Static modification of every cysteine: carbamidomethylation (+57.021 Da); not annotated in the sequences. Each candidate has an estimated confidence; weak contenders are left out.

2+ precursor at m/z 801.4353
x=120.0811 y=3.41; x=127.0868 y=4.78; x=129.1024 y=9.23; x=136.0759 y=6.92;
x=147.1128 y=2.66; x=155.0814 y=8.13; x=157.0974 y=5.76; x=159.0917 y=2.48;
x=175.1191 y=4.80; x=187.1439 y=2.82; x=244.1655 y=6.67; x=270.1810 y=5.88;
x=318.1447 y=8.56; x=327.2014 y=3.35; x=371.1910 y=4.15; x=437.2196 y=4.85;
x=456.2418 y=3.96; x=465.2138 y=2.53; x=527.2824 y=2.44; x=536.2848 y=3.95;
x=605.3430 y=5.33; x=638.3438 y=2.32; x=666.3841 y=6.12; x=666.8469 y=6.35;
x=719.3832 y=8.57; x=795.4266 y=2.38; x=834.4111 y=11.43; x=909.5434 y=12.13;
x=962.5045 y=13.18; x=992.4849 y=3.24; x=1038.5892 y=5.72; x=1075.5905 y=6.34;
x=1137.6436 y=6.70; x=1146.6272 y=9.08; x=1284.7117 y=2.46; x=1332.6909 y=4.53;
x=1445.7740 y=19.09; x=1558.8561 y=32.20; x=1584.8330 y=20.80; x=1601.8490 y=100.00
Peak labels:
a1: 129.1024
immonium Y: 136.0759
b1: 157.0974
y1: 175.1191
b2: 270.1810
int PGY: 318.1447
b3: 327.2014
int LGEA: 371.1910
b4: 456.2418
b5: 527.2824
y5: 605.3430
y11^2: 638.3438
y12^2: 666.8469
y6: 719.3832
y7: 834.4111
y8: 962.5045
y9: 1075.5905
y10: 1146.6272
y12: 1332.6909
y13: 1445.7740
Match: (+43.01)-LLGEALKDNPGYLR, 85%
Mods: carbamylation on the N-terminus
Elemental formula: C71H116N20O22
Bonds covered: 10 of 13
Measured neutral mass: 1600.856 Da

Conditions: Source organism: Nematostella vectensis. Cleaved with trypsin. The instrument was Q Exactive. Charge deconvolution was applied to those fragments whose charge was readable.